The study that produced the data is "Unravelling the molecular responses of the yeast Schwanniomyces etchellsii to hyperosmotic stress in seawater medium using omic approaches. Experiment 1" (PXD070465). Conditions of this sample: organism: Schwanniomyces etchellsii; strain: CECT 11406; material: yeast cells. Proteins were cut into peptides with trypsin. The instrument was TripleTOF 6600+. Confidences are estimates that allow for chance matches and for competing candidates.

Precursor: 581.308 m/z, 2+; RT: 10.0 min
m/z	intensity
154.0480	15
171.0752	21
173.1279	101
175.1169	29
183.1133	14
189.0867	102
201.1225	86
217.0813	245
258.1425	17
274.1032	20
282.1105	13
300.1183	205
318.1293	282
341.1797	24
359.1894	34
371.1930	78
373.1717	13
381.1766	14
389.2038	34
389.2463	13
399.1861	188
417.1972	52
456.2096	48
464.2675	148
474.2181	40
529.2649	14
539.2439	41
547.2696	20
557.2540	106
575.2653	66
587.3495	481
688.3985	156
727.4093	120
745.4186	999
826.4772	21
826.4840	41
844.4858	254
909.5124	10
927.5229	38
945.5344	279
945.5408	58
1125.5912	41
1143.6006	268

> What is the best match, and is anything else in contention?
SETVGTPTTIR
Estimated confidence: 99%
Other candidates: none

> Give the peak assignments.
* 173.1279 = TV-CO internal
* 175.1169 = y1
* 183.1133 = TV-H2O internal
* 189.0867 = a2
* 201.1225 = TV internal
* 217.0813 = b2
* 258.1425 = TVG internal
* 300.1183 = b3-H2O
* 318.1293 = b3
* 359.1894 = TVGT internal
* 389.2038 = a4
* 389.2463 = y3
* 399.1861 = b4-H2O
* 417.1972 = b4
* 456.2096 = b5-H2O
* 464.2675 = y9-H2O^2
* 474.2181 = b5
* 547.2696 = a6
* 557.2540 = b6-H2O
* 575.2653 = b6
* 587.3495 = y5
* 688.3985 = y6
* 727.4093 = y7-H2O
* 745.4186 = y7
* 826.4772 = y8-H2O
* 844.4858 = y8
* 927.5229 = y9-H2O
* 945.5344 = y9

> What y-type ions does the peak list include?
y1, y3, y5, y6, y7, y8 and y9.

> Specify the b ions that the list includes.
b2, b3, b4, b5 and b6.